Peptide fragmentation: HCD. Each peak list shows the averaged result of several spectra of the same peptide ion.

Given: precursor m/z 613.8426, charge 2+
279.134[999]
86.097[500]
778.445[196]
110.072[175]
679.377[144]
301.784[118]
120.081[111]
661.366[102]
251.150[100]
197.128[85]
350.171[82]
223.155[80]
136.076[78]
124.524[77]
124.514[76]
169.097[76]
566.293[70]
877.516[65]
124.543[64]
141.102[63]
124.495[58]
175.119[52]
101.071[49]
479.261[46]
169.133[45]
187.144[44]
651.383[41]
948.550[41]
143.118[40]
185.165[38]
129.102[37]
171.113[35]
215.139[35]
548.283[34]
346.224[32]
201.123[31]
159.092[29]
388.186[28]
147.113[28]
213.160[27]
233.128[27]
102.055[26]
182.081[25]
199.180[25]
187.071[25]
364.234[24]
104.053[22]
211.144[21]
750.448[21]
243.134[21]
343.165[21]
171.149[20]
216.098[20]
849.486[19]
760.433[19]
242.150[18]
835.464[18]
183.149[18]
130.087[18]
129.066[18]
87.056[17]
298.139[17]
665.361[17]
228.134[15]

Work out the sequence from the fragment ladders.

A neutral mass of 1225.671 Da follows from the precursor at m/z 613.8426 with charge 2+.

y ladder, starting at 19.018 for water plus a proton, read from the C-terminus:
y1 182.081: +163.063 = Y
y2 279.134: +97.053 = P
y3 350.171: +71.037 = A
Delta (MH+ - last y): 876.51 = a gap, left open

We read the b series from the N-terminus, starting from a proton (1.007):
b2 251.150: +250.143 = a gap that fits H + L/I (order open)
b3 364.234: +113.084 = L/I
b4 479.261: +115.027 = D
b5 566.293: +87.032 = S
b6 679.377: +113.084 = L/I
b7 778.445: +99.068 = V
b8 877.516: +99.071 = V
b9 948.550: +71.034 = A
Beyond the last b ion, up to the whole peptide (MH+, less water): 260.12 = a gap that fits L/I + M(+15.99), or P + Y (order open)

That gives {250.143}LDSLVVAPY; these steps do not settle the rest. I and L are not distinguished.

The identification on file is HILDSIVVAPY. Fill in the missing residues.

250.143 = HI (calculated 250.143)
Whole peptide: calculated 1225.671 Da, measured 1225.671.

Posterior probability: 99%
Interpreted peaks:
| m/z | ion |
|---|---|
| 279.134 | y2 |
| 86.097 | imm L/I |
| 778.445 | b7 |
| 110.072 | imm H |
| 679.377 | b6 |
| 251.150 | b2 |
| 350.171 | y3 |
| 223.155 | a2 |
| 136.076 | imm Y |
| 169.097 | internal-AP |
| 566.293 | b5 |
| 877.516 | b8 |
| 141.102 | internal-AP-CO |
| 479.261 | b4 |
| 651.383 | a6 |
| 948.550 | b9 |
| 143.118 | internal-VA-CO |
| 185.165 | internal-IV-CO |
| 171.113 | internal-VA |
| 548.283 | b5-H2O |
| 346.224 | b3-H2O |
| 201.123 | internal-SI |
| 213.160 | internal-IV |
| 182.081 | y1 |
| 364.234 | b3 |
| 750.448 | a7 |
| 760.433 | b7-H2O |